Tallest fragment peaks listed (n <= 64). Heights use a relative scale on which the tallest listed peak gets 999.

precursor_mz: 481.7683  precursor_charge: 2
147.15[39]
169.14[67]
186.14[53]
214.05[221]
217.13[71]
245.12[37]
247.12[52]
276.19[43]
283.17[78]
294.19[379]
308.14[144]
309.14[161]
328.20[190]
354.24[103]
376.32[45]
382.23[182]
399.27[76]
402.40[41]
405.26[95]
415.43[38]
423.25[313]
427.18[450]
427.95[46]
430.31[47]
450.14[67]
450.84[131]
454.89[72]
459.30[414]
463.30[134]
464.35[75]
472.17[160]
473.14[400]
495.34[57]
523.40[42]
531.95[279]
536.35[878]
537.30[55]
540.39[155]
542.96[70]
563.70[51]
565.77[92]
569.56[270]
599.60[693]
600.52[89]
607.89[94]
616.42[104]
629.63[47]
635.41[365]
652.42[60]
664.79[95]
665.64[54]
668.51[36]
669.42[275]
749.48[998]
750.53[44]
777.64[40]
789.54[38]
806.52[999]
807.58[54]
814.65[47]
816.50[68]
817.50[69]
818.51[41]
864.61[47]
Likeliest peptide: [+57.0215]-VGNVIEFK, very likely, 85%; alternatively anything else, long shot, 15%
Modifications: carbamidomethylation on the N-terminus
Formula: C44H71N11O13
Monoisotopic mass: 961.5233 Da
Precursor error: -1.3 ppm
Explained intensity: 59%
Protein: Uncharacterized protein YkvS (ykvS, O31684)
Location: 6-13
Precursor neutral mass: 961.522 Da
Order not fixed by the main ion series: none
Assigned peaks: {"147.15": "y1", "294.19": "y2", "423.25": "y3", "536.35": "y4", "635.41": "y5", "749.48": "y6", "806.52": "y7", "214.05": "b2", "328.20": "b3", "427.18": "b4", "540.39": "b5", "669.42": "b6", "816.50": "b7", "276.19": "y2-H2O", "405.26": "y3-H2O", "789.54": "y7-NH3", "523.40": "b5-NH3", "652.42": "b6-NH3", "186.14": "a2", "399.27": "a4", "473.14": "parent-H2O^2", "537.30": "y4 13C", "750.53": "y6 13C", "807.58": "y7 13C"}

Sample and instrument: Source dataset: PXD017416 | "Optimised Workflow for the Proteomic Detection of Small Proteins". organism=Bacillus subtilis subsp. subtilis str. 168. Conditions of this sample: strain: 168 trp+; material: cells (intracellular proteins); extract: Lys-C digest; method: LTQ Orbitrap Elite, CID. Fragmentation technique: CID. Expect fragment mass errors of up to 0.5 m/z.